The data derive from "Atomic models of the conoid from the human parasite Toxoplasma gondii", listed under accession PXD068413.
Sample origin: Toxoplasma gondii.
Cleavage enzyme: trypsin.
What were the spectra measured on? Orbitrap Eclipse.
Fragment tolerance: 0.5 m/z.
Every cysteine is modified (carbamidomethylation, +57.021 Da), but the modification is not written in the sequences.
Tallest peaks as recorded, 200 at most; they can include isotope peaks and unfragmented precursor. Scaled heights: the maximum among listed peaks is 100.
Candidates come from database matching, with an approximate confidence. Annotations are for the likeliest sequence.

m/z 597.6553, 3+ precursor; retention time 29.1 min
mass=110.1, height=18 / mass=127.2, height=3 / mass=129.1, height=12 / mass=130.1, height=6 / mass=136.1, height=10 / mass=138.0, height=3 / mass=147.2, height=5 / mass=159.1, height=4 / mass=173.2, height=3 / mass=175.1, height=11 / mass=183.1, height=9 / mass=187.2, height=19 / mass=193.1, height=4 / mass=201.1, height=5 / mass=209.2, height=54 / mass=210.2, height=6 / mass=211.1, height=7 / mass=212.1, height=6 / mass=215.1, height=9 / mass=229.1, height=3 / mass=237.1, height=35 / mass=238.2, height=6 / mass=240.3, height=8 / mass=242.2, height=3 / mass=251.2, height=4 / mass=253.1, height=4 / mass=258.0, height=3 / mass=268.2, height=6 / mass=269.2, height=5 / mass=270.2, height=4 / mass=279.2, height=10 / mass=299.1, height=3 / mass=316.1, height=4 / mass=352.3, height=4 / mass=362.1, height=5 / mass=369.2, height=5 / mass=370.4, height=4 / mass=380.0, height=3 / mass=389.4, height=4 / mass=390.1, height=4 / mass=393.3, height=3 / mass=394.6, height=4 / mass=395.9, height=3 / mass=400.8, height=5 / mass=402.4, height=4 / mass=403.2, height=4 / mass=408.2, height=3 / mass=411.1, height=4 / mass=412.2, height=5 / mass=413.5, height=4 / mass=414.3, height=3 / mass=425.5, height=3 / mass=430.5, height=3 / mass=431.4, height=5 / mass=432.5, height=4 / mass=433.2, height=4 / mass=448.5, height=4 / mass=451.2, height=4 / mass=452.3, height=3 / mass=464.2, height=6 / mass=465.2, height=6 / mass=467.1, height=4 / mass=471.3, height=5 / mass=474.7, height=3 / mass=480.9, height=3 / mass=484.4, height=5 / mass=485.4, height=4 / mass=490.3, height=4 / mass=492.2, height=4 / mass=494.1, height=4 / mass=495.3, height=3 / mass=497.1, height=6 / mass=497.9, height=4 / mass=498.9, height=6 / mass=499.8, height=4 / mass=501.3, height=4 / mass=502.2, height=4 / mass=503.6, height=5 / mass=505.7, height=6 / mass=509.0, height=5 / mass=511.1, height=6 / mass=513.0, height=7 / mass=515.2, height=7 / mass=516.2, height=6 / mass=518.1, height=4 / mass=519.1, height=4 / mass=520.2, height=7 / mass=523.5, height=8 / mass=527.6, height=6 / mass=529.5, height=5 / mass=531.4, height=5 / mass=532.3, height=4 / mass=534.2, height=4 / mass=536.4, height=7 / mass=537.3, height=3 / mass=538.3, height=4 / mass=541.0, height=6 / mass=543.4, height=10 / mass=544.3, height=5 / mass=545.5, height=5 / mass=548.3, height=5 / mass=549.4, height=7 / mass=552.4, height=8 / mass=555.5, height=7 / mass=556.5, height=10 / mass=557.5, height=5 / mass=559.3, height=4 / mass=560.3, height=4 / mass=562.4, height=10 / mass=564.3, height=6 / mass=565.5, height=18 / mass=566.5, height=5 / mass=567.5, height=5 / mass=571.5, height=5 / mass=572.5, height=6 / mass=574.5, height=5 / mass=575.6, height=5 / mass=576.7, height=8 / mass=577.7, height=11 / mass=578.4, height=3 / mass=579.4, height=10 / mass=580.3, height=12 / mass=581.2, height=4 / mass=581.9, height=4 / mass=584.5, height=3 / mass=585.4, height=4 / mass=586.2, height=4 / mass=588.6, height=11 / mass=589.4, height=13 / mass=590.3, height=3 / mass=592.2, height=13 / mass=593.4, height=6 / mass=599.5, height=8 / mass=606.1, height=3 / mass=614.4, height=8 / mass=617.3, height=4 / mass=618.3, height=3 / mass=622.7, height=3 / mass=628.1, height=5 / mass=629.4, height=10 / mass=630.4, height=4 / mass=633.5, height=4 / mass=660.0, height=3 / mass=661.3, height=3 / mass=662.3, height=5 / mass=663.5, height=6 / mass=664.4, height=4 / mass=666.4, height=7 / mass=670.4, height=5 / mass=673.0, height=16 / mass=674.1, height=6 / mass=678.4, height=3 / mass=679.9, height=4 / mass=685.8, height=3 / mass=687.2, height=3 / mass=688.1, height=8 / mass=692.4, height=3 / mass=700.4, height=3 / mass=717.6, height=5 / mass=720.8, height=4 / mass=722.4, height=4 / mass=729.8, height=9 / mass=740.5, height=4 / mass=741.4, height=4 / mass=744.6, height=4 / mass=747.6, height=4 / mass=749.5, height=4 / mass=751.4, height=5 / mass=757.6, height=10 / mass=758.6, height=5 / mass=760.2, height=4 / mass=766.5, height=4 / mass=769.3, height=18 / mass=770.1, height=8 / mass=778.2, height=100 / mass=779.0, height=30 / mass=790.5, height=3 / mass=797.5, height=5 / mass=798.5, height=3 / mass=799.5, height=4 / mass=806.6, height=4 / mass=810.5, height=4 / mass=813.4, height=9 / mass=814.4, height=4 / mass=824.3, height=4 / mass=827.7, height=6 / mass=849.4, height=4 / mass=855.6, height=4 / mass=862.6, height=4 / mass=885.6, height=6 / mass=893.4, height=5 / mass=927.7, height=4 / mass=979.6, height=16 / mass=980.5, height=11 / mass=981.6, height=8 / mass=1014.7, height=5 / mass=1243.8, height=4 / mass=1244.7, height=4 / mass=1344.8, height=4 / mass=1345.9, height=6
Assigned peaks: H immonium 110.1 | y1 175.1 | a2 209.2 | b2 237.1 | b5 548.3 | y14^3 552.4 | y9-18^2 556.5 | y9^2 565.5 | y5 629.4 | y5 iso1 630.4 | y11^2 673.0 | y12^2 729.8 | y6 757.6 | y6 iso1 758.6 | y13^2 778.2 | y7 885.6 | y8 1014.7 | y11 1344.8
Proposed sequence: HVPLTNDEKQNLLNR (very high)
Calculated mass: 1789.9435 Da
Share of listed intensity explained: 25%
From protein: DNA-directed RNA polymerase II RPB5 (POLR2E, A0A125YNC1)
Organism: Toxoplasma gondii
Stretches of unproven order: N11-N14